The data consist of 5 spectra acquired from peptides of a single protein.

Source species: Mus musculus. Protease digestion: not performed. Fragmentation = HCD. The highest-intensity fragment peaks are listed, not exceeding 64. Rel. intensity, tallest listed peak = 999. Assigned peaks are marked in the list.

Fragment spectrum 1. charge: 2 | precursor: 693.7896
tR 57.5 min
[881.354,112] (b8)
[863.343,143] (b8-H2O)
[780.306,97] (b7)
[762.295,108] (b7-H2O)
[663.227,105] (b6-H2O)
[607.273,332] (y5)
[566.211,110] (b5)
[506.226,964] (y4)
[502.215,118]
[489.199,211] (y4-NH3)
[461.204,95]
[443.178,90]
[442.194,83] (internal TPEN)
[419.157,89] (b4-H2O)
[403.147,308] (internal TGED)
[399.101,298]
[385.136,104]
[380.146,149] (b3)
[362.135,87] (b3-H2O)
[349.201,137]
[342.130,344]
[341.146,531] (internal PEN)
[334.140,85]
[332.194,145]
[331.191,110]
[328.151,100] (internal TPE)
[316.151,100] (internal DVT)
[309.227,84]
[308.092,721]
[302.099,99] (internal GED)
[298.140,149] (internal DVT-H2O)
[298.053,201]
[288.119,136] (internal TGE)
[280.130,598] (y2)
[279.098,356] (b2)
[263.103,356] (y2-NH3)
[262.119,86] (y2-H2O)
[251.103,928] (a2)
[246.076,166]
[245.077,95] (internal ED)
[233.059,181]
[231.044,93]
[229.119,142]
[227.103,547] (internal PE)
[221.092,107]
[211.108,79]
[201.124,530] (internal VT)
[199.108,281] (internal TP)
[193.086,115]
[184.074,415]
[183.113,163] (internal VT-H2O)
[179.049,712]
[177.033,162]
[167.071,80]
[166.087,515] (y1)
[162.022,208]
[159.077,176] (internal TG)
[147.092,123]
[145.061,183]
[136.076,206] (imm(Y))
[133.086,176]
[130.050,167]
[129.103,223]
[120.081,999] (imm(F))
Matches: {"DYTGEDVTPENF": "secure"}

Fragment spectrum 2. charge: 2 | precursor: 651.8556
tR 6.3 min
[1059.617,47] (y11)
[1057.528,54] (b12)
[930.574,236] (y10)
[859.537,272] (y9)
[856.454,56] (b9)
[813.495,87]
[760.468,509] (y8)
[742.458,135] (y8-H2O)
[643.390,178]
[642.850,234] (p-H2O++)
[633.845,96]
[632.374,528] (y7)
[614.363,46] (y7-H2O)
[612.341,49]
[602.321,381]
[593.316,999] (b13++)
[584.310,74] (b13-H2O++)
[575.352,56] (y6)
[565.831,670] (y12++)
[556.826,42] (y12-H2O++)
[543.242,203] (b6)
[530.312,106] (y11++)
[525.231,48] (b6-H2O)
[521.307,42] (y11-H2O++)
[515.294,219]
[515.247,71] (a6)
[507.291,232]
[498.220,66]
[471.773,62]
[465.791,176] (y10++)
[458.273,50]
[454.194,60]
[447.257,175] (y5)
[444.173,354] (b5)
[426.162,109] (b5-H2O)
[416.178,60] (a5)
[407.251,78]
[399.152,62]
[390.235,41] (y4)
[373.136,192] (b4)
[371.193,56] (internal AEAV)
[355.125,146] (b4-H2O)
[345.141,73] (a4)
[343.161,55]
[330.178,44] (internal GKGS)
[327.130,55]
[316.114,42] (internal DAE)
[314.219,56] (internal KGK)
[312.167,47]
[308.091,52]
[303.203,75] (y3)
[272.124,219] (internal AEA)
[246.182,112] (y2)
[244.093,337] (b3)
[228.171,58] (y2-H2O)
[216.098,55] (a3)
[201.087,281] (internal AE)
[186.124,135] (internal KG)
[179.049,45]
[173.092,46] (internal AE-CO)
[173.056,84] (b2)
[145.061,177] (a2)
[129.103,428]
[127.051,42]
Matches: {"GDAEAVKGKGSGKV": "secure"}

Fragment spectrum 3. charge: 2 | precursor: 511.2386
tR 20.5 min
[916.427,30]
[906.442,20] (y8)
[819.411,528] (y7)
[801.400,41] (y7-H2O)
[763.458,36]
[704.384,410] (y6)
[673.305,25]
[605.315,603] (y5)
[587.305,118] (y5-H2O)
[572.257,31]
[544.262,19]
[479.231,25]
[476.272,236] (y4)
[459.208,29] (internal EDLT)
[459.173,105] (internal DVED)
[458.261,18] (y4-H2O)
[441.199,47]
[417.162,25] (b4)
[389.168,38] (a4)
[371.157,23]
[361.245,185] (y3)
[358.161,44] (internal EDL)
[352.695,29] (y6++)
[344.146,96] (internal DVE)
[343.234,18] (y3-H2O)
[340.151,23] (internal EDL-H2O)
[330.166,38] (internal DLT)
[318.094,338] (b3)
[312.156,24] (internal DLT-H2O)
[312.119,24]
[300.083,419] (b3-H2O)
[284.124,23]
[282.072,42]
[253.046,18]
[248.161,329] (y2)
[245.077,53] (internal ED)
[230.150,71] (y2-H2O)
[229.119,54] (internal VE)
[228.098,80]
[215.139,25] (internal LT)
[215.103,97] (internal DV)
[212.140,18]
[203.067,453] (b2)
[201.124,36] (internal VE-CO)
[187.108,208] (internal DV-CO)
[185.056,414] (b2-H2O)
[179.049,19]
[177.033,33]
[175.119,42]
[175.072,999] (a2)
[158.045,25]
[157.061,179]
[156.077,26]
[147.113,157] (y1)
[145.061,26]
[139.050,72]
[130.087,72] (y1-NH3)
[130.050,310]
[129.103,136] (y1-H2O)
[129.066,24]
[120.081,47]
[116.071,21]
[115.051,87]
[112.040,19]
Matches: {"DSDVEDLTK": "secure"}

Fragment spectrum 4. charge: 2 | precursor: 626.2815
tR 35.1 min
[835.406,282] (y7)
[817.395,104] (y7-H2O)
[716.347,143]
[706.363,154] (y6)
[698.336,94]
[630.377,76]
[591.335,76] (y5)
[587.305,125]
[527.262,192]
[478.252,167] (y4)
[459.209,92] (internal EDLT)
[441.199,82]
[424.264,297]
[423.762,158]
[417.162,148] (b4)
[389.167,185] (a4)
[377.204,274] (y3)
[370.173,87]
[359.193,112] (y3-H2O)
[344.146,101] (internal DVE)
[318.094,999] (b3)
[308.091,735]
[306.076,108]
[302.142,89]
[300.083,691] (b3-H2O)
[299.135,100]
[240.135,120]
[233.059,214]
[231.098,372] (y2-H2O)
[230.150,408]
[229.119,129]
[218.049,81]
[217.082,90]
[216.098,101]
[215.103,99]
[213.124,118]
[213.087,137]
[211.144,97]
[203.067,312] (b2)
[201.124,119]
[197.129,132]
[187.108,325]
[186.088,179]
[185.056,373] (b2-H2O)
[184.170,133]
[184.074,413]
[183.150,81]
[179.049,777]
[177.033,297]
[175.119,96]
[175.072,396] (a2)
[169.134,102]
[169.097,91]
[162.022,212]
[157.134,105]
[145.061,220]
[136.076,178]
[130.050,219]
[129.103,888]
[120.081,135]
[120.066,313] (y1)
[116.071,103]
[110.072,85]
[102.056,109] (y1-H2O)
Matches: {"DSDVEDLTKET": "secure"}

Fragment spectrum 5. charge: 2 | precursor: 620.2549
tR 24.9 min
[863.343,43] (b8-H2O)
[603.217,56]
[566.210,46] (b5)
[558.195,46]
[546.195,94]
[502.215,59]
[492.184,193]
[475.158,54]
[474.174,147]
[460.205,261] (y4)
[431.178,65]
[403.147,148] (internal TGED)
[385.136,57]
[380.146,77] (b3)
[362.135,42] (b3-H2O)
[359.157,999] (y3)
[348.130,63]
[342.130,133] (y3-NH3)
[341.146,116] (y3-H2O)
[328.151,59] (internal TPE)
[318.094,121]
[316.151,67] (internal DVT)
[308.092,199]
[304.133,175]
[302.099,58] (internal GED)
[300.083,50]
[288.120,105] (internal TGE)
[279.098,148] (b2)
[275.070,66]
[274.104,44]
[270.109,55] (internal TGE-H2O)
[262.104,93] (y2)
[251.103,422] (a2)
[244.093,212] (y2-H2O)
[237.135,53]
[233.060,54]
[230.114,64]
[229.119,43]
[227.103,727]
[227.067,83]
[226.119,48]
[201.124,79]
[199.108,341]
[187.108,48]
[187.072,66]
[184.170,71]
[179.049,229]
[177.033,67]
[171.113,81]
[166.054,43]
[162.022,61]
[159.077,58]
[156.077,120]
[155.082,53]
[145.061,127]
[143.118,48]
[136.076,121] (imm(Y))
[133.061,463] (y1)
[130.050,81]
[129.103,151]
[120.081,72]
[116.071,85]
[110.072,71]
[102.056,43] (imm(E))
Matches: {"DYTGEDVTPEN": "secure"}

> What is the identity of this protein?
Legumain (Lgmn, O89017).

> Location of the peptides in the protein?
DYTGEDVTPEN (104-114), DYTGEDVTPENF (104-115), GDAEAVKGKGSGKV (121-134), DSDVEDLTK (242-250), DSDVEDLTKET (242-252).

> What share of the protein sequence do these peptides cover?
9%, that is 37 of 435 residues.